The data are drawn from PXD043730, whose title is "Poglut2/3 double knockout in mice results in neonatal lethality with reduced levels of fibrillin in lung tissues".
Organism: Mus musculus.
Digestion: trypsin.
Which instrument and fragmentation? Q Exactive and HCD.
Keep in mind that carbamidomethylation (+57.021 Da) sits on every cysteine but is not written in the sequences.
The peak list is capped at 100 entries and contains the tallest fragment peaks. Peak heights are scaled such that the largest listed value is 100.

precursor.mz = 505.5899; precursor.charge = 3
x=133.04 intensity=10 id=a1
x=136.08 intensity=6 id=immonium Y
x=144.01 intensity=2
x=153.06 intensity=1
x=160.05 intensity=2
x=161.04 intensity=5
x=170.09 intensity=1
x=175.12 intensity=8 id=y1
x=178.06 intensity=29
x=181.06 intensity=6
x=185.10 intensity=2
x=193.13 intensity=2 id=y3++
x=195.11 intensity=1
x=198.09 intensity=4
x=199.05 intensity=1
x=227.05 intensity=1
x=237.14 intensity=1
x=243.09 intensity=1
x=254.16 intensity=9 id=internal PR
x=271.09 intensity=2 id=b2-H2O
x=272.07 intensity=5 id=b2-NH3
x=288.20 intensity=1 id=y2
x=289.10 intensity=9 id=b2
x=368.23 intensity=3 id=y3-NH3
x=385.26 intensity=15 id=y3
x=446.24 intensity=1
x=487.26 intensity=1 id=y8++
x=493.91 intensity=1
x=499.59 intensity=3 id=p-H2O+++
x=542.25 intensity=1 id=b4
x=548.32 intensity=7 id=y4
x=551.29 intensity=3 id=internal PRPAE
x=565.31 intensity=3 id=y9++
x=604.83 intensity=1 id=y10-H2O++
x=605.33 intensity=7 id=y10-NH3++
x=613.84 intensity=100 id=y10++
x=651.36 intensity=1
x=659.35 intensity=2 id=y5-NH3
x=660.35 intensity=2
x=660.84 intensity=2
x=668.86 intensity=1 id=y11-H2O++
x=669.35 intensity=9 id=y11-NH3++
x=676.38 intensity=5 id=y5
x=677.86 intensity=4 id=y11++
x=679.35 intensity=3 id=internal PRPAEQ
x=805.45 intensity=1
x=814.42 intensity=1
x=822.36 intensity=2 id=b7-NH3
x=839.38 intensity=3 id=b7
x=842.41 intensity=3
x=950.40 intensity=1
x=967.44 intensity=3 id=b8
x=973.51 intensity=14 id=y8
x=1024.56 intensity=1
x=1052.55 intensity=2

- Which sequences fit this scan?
  CQPRPAEQYPLR [99%]

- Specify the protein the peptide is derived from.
  Insulin-like growth factor-binding protein 3 (Igfbp3, P47878), residues 96 to 107.

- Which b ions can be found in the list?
  b2, b4, b7 and b8.

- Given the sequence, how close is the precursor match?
  The error is +1.2 ppm, given a calculated m/z of 505.5893.